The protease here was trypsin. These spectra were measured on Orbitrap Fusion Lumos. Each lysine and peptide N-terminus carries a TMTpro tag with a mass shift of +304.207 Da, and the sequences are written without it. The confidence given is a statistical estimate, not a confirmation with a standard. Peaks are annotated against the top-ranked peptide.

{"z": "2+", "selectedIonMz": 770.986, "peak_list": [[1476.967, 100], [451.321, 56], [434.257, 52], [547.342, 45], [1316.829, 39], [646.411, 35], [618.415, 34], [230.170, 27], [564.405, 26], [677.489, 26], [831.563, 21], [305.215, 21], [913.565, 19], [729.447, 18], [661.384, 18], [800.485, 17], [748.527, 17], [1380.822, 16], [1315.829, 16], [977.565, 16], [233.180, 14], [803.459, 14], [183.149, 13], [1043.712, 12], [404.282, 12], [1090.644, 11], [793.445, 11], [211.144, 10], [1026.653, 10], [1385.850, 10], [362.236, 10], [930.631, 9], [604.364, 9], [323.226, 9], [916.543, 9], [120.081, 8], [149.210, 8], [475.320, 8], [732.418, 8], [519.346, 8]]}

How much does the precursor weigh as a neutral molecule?
Using (m/z − 1.00728) × 2, the mass is 1539.957 Da.

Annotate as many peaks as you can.
y1	451.321
y2	564.405
y3	677.489
y4	748.527
b1	434.257
b2	547.342
b3	646.411
b4	793.445
b6	977.565
b7	1090.644
y5-CH4SO	831.563
y6-CH4SO	930.631
y7-CH4SO	1043.712
b4-CH4SO	729.447
b5-CH4SO	800.485
b6-CH4SO	913.565
b7-CH4SO	1026.653
a2	519.346
a3	618.415
whole tag	305.215

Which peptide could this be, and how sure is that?
ELVM(+15.99)ALLK
How sure: confident